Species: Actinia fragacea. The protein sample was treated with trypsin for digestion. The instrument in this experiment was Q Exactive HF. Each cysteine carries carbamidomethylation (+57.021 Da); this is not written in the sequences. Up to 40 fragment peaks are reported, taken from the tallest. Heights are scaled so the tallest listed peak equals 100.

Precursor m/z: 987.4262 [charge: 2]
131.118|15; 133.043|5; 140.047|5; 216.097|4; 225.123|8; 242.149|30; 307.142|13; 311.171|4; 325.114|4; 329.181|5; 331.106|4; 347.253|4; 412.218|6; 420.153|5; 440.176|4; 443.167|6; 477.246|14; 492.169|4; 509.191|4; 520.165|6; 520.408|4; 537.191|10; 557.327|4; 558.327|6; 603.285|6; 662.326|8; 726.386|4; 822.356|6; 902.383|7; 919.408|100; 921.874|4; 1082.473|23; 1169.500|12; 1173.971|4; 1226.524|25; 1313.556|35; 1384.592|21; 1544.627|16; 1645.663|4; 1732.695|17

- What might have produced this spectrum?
  IQSTCASGSYPCGQGICK - 0.99

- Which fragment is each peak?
  - 133.043: imm. C(cam)
- 216.097: int. QS
- 225.123: b2-NH3
- 242.149: b2
- 307.142: y2
- 311.171: b3-H2O
- 329.181: b3
- 412.218: b4-H2O
- 420.153: int. STCA
- 443.167: int. PCGQ
- 477.246: y4
- 662.326: y6
- 822.356: y7
- 902.383: y8-NH3
- 919.408: y8
- 921.874: y17-H2O++
- 1082.473: y9
- 1169.500: y10
- 1226.524: y11
- 1313.556: y12
- 1384.592: y13
- 1544.627: y14
- 1645.663: y15
- 1732.695: y16